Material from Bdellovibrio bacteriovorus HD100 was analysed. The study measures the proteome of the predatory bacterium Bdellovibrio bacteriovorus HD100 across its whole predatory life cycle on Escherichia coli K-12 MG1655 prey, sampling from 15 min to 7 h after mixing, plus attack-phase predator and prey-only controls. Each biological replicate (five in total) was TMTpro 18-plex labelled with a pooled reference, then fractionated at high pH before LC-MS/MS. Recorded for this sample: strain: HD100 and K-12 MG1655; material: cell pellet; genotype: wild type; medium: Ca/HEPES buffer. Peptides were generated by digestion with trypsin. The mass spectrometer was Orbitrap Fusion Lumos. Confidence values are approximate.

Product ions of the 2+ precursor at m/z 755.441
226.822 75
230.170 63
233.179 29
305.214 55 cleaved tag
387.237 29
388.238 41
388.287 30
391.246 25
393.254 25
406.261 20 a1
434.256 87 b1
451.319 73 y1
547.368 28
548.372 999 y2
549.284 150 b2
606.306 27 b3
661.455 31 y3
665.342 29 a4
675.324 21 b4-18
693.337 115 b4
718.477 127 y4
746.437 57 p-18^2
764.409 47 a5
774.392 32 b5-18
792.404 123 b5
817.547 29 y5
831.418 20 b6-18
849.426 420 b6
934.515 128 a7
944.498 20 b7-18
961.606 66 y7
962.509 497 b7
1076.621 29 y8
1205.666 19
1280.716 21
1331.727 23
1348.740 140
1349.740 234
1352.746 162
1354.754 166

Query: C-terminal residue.
Lysine, i.e. K.

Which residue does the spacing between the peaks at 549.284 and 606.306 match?
The gap comes to 57.022. The residue that fits is glycine (G), residue mass 57.021.

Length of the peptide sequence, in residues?
It contains 9 residues.

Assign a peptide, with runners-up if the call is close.
[TMTpro]-EDGSVGIPK[TMTpro] - very strong

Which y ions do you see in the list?
y1, y2, y3, y4, y5, y7 and y8.

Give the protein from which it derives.
Serine--tRNA ligase (serS, Q6MRK1), residues 409 to 417.

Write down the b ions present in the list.
b1, b2, b3, b4, b5, b6 and b7.